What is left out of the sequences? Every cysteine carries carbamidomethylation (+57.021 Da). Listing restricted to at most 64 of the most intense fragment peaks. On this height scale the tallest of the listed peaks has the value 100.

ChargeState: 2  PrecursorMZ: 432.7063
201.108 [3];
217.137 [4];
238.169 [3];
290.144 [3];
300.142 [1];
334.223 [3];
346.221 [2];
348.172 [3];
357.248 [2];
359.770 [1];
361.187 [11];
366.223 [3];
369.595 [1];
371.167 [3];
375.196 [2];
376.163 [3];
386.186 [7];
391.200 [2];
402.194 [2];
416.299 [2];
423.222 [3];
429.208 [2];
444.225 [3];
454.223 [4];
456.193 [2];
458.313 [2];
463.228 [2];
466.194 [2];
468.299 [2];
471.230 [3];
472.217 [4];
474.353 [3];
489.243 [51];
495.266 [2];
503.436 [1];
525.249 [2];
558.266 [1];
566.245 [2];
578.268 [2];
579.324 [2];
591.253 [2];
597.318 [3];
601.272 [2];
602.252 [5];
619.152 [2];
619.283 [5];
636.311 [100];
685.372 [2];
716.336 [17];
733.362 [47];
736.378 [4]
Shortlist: {"MPFQADR": "99%"}
PTMs: none
Formula: C37H57N11O11S
Theoretical neutral mass: 863.3960 Da
Precursor mass error: +2.4 ppm
Share of listed intensity explained: 74%
Neutral mass: 863.398 Da
Assigned peaks: 201.108 is a2 | 290.144 is y2 | 348.172 is a3 | 361.187 is y3 | 376.163 is b3 | 444.225 is internal-PFQA | 471.230 is y4-H2O | 472.217 is y4-NH3 | 489.243 is y4 | 619.283 is y5-NH3 | 636.311 is y5 | 716.336 is y6-NH3 | 733.362 is y6

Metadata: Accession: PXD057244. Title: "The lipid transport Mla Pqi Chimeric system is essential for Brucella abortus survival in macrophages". The sample was taken from Brucella abortus. Sample conditions: material: cell lysate; extract: Strep-tag affinity pull-down of MpcA (MagStrep XT beads). Digestion enzyme: trypsin. Data acquired on timsTOF Pro.